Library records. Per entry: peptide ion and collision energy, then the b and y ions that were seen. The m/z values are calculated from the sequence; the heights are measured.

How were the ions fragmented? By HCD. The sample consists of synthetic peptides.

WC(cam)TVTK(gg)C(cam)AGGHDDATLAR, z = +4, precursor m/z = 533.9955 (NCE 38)
175.119:48 y1
246.156:19 y2
347.117:24 b2
359.240:22 y3
415.188:6 y12(3+)
448.165:13 b3
449.723:52 y8(2+)
460.288:38 y4
478.233:21 y9(2+)
506.744:50 y10(2+)
531.325:68 y5
542.263:64 y11(2+)
547.233:6 b4
622.278:81 y12(2+)
646.352:63 y6
743.347:19 y13(2+)
761.379:100 y7
793.871:19 y14(2+)
898.438:18 y8
955.459:20 y9
1012.481:49 y10
1083.518:28 y11
1243.548:28 y12

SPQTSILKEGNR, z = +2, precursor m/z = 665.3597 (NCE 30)
185.092:25 b2
346.183:38 y3
414.198:25 b4
475.226:38 y4
509.288:12 y9(2+)
573.317:38 y10(2+)
603.321:50 y5
621.844:100 y11(2+)
716.405:75 y6
829.489:38 y7
916.521:75 y8
1017.569:88 y9
1145.627:38 y10

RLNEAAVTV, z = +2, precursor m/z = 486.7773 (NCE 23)
118.086:10 y1
219.134:65 y2
292.661:2 b5(2+)
318.202:3 y3
328.180:8 b6(2+)
377.714:8 b7(2+)
428.238:31 b8(2+)
513.278:2 b4
584.315:6 b5
655.352:40 b6
754.421:100 b7
855.468:19 b8

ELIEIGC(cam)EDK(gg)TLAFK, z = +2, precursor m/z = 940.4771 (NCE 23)
147.113:7 y1
243.134:25 b2
294.181:15 y2
356.218:17 b3
365.218:14 y3
478.302:6 y4
485.261:48 b4
579.350:5 y5
598.345:22 b5
698.350:9 y11(2+)
762.872:27 y12(2+)
819.414:37 y13(2+)
821.488:5 y6
936.515:10 y7
944.439:5 b8
1059.466:5 b9
1065.557:10 y8
1225.588:15 y9
1282.610:100 y10
1395.694:24 y11
1524.736:15 y12
1733.841:4 b14

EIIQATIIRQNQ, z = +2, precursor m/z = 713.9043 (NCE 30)
147.076:50 y1
243.134:89 b2
261.119:8 y2
356.218:17 b3
389.178:3 y3
484.277:11 b4
536.299:4 y9(2+)
545.279:58 y4
555.314:12 b5
583.848:4 b10(2+)
592.841:3 y10(2+)
656.361:6 b6
658.363:62 y5
769.445:3 b7
771.447:38 y6
872.495:91 y7
943.532:100 y8
1038.631:7 b9
1071.591:60 y9
1166.689:5 b10
1184.675:20 y10

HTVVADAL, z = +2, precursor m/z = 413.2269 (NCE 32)
132.102:100 y1
203.139:25 y2
239.114:77 b2
338.182:32 b3
437.251:67 b4
508.288:24 b5
623.315:75 b6
694.352:12 b7